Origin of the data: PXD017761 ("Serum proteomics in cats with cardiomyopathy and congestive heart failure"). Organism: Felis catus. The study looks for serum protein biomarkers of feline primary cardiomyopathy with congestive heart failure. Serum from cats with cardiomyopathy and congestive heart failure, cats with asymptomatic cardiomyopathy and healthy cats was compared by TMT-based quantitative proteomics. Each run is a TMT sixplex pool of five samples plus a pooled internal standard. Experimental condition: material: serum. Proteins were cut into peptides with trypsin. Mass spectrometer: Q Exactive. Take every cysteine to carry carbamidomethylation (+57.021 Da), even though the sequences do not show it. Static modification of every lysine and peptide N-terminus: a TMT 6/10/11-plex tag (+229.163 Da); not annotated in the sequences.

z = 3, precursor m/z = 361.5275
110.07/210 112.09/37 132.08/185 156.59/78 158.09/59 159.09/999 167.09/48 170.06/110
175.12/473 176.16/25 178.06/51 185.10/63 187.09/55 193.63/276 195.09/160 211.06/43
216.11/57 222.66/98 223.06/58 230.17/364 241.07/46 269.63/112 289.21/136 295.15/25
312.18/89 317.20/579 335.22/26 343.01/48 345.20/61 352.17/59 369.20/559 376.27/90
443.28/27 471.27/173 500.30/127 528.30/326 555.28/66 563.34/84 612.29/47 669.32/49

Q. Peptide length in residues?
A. The peptide is 8 residues long.

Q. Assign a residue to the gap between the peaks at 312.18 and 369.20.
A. Gap of 57.02 observed, consistent with residue mass 57.02 for glycine (G).

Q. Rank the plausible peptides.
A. SPGGWGHR
Certainty: 99%

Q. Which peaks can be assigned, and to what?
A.
110.07,Imm-H
112.09,Imm-R-NH3
156.59,y2^2+
158.09,y1-NH3
159.09,Imm-W
167.09,int. GH-CO
175.12,y1
185.10,y3^2+
195.09,int. GH
230.17,intact tag
269.63,y4-NH3^2+
289.21,a1
295.15,y2-NH3
312.18,y2
317.20,b1
352.17,y3-NH3
369.20,y3
443.28,a3
471.27,b3
500.30,a4
528.30,b4
555.28,y4
612.29,y5
669.32,y6

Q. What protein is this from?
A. Extracellular matrix protein 1 (ECM1, A0ABI7ZTE5), residues 144 to 151.

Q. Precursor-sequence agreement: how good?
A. Calculated m/z 361.5279 implies an error of -1.2 ppm.

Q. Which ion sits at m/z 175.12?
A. The signal at m/z 175.12 corresponds to y1, namely the last residue (R), charge 1+.